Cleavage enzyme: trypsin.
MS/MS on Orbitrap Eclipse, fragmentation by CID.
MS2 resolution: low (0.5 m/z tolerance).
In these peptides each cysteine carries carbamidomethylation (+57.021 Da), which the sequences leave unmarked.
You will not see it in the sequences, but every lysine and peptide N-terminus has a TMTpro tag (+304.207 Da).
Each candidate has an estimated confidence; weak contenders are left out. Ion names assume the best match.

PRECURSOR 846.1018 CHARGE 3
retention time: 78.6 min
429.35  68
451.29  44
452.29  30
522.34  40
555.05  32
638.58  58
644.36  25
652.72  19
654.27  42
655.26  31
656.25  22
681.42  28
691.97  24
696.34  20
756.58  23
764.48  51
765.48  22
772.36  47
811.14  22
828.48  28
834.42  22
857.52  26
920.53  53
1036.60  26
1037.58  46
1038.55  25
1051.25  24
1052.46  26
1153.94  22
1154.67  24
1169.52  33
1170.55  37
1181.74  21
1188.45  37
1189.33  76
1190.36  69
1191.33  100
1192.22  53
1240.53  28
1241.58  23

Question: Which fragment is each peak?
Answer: 644.36: y5, 857.52: y7, 429.35: y7^2+, 1170.55: y10, 691.97: y12^2+, 756.58: y13^2+, 1051.25: y18^2+, 696.34: b3, 1154.67: b7, 1181.74: b18^2+, 1052.46: b16^2+ or y9-NH3

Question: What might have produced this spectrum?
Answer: MMELSEEVLTPDGRPIQMR
Confidence: high, 99%
Alternatives: none close

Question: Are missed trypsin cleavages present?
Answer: No, none.

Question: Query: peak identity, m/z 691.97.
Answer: m/z: 691.97 | Ion: y12^2+ | Description: the last 12 residues (VLTPDGRPIQMR), charge 2+

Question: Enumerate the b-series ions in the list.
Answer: b3, b7 and b18.